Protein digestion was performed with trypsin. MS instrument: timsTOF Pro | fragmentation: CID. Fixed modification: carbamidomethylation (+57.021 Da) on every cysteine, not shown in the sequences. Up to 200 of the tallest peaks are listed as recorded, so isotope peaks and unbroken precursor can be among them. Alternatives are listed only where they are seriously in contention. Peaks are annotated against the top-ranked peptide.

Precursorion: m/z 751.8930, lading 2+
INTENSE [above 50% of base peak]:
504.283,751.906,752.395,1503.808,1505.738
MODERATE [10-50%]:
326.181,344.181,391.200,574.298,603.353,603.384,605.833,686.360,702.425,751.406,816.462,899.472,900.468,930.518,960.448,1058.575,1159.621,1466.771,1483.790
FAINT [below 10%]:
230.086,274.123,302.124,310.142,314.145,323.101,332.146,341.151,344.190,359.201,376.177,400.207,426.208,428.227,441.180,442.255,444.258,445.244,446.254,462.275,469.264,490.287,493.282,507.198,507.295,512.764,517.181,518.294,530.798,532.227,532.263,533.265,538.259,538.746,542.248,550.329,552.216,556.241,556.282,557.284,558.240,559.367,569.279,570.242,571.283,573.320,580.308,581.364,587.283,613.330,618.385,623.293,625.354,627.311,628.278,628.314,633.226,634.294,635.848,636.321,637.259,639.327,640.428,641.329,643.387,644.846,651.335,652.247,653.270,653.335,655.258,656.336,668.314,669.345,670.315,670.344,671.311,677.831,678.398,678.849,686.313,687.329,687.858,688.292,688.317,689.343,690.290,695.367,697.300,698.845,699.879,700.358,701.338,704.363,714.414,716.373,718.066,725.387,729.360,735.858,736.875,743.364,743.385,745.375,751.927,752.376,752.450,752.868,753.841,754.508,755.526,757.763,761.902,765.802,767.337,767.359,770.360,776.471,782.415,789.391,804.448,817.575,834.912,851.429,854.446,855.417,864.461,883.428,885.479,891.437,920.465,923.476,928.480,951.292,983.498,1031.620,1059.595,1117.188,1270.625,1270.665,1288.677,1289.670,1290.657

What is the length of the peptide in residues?
Peptide length = 13 residues.

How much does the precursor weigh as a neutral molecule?
Multiplying (m/z − 1.00728) by 2 gives a neutral mass of 1501.771 Da.

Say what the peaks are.
* 391.200 = y3+
* 504.283 = y4+
* 603.353 = y5+
* 702.425 = y6+
* 816.462 = y7+
* 930.518 = y8+
* 1058.575 = y9+
* 1159.621 = y10+
* 580.308 = y10++
* 1288.677 = y11+
* 644.846 = y11++
* 695.367 = y12++
* 344.181 = b3+
* 687.329 = b6+
* 1270.625 = y11-H2O+
* 636.321 = y11-NH3++
* 686.360 = y12-H2O++
* 326.181 = b3-H2O+
* 670.315 = b6-NH3+
* 883.428 = b8-NH3+
* 743.385 = p-NH3++
* 751.906 = p++
* 1289.670 = y11+ M+1

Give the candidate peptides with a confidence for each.
ITETQNNVVITDR
Assignment confidence: very high